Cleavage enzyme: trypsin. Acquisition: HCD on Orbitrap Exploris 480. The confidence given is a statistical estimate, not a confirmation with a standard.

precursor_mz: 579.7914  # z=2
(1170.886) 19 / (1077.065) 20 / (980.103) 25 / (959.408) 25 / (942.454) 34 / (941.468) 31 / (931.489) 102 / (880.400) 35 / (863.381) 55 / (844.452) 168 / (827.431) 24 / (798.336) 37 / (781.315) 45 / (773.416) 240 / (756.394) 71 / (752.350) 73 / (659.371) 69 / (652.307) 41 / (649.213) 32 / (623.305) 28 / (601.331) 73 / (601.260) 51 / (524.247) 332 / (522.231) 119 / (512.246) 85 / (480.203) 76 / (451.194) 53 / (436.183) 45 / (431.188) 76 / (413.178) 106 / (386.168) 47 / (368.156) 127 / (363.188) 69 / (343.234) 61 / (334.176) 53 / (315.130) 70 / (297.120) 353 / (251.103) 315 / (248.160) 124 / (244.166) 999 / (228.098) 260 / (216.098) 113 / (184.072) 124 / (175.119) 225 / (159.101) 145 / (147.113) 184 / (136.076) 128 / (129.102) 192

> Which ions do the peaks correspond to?
147.113: y1 +K, 244.166: y2 +P, 343.234: y3 +V, 659.371: y6 +TNT, 773.416: y7 +N, 844.452: y8 +A, 931.489: y9 +S, 228.098: b2 +(+42.01)-AN, 315.130: b3 +S, 386.168: b4 +A, 601.260: b6 +NT, 129.102: y1-H2O, 756.394: y7-NH3, 827.431: y8-NH3, 297.120: b3-H2O, 368.156: b4-H2O, 798.336: b8-H2O, 216.098: internal-NT, 431.188: internal-NTNT

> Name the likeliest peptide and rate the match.
(+42.01)-ANSANTNTVPK (99%)